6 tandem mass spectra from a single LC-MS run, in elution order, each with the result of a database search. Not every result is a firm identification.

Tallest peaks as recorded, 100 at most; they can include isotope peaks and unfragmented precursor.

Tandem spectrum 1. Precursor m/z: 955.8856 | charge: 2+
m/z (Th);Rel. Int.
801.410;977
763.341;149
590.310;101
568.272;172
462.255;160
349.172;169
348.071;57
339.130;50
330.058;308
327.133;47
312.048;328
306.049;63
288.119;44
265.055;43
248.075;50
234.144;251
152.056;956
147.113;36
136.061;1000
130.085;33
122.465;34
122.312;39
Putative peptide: ADTPS(ph)GDEQEPNGALDSK
Chance of being right: 0.90
Elemental formula: C73H116N21O37P
Explained intensity: 41%
Cleavages seen: 7 of 17
Peak identities:
y1-17	130.085
y1	147.113
y2	234.144
b3	288.119
y3	349.172
y4	462.255
internal PNGALD	568.272
y6	590.310
y15-98^2	763.341
y8	801.410

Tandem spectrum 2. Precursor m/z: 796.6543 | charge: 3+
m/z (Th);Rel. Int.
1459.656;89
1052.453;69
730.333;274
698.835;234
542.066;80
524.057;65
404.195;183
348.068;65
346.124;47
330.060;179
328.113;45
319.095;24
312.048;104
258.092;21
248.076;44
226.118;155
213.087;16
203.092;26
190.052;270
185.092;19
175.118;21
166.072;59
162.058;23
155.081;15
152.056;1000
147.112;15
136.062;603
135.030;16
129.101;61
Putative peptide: (ac)-M(ox)ETDAPQPGLAS(ph)PDSPHDPC(cam)K
Chance of being right: 0.75
Could also be: (ac)-M(ox)ETDAPQPGLASPDS(ph)PHDPC(cam)K (0.15)
Peak identities for the leading candidate:
y1-18	129.101
y1	147.112
a1	162.058
b1	190.052
b2	319.095
internal ETD-18	328.113
internal ETD	346.124
y3	404.195
y14-98^2	730.333
y14-98	1459.656

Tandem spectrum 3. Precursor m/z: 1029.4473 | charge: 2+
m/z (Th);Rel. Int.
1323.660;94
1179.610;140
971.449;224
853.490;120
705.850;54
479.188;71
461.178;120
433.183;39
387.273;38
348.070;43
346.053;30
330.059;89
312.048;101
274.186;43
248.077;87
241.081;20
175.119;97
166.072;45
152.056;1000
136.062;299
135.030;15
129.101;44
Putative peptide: (pyro)-QSS(ph)GPGASSGPGGDHSELIVR
Chance of being right: 0.45
Could also be: (pyro)-QS(ph)SGPGASSGPGGDHSELIVR (0.40); (pyro)-QSSGPGAS(ph)SGPGGDHSELIVR (0.05)
Peak identities for the leading candidate:
y1	175.119
y2	274.186
y3	387.273
b6-98	479.188
y14^2	705.850
y7	853.490
y11	1179.610
y13	1323.660

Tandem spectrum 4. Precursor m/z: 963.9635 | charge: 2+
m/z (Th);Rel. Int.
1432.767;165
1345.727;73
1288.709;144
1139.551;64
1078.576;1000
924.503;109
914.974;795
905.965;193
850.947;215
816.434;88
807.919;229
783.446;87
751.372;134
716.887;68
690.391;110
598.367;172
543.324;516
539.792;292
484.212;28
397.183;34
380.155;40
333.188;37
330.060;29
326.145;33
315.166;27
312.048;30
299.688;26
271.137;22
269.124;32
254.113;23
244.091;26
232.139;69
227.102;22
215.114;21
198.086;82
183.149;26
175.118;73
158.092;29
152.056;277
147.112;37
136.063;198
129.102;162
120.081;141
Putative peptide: GAS(ph)QASGPLPGPHFPLTGR
Chance of being right: 0.99
Elemental formula: C82H128N25O27P
Explained intensity: 76%
Cleavages seen: 11 of 18
Peak identities:
imm(F)	120.081
y1-17	158.092
y1	175.118
b3-98	198.086
y2-17	215.114
y2	232.139
b4-98	326.145
y3	333.188
b5-98	397.183
b6-98	484.212
y10^2	539.792
y5	543.324
y6	690.391
y14^2	716.887
b9-98	751.372
y16-17^2	807.919
y16^2	816.434
y17-98^2	850.947
precursor-98^2	914.974
y8	924.503
y10	1078.576
b13-98	1139.551
y12	1288.709
y13	1345.727
y14	1432.767

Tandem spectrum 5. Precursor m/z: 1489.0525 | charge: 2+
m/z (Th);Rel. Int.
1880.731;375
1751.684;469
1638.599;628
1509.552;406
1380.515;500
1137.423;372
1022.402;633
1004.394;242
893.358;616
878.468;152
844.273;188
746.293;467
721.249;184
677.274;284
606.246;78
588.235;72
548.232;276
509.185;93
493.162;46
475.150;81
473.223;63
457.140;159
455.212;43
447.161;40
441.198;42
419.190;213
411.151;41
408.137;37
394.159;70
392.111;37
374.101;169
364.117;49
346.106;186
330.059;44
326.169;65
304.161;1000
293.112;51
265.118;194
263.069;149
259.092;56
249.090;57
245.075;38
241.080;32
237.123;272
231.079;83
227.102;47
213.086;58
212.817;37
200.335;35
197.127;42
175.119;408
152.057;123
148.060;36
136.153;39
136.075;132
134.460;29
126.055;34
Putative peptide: TYEDM(ox)TLEELEENEDEFS(ph)EEDER
Chance of being right: 0.99
Elemental formula: C118H174N27O59PS
Explained intensity: 83%
Cleavages seen: 9 of 22
Peak identities:
imm(Y)	136.075
y1	175.119
internal M(ox)T-18	231.079
a2	237.123
internal EE-18	241.080
internal ED	245.075
internal M(ox)T	249.090
internal EE	259.092
internal DM(ox)	263.069
b2	265.118
internal YE	293.112
y2	304.161
internal DM(ox)T-18	346.106
internal DM(ox)T	364.117
internal EDM(ox)-18	374.101
internal EDM(ox)	392.111
b3	394.159
internal YED	408.137
y3	419.190
internal TLEE	473.223
internal EDM(ox)T	493.162
b4	509.185
y4	548.232
y5	677.274
y6-98	746.293
y6	844.273
y7-98	893.358
y8-98	1022.402
y9-98	1137.423
y11-98	1380.515
y12-98	1509.552
y13-98	1638.599
y14-98	1751.684
y15-98	1880.731

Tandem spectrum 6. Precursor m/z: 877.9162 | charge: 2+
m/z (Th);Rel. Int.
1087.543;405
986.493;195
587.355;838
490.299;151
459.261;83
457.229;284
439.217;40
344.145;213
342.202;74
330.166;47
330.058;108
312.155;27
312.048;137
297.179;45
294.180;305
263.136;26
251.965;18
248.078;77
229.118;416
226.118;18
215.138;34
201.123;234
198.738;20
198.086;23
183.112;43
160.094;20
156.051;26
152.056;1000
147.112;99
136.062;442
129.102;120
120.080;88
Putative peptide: LDLDLTS(ph)DSQPPVFK
Chance of being right: 0.55
Could also be: LDLDLTSDS(ph)QPPVFK (0.40)
Peak identities for the leading candidate:
imm(F)	120.080
y1-18	129.102
y1	147.112
a2	201.123
internal LT	215.138
internal QP	226.118
b2	229.118
y2	294.180
internal DLT-18	312.155
internal DLT	330.166
b3	342.202
internal DLD	344.145
b4-18	439.217
b4	457.229
y4	490.299
y5	587.355
y9-98	986.493
y10-98	1087.543

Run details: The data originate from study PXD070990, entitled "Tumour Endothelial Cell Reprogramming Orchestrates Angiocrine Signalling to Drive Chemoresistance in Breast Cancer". Sample: Mus musculus. Recorded for this sample: strain: MMTV-PyMT tumour-derived cancer cells; material: cultured tumour epithelial cells; time: 2 days; extract: phosphopeptides (TiO2 enrichment). The peptides result from digestion with trypsin. These spectra were measured on Q Exactive.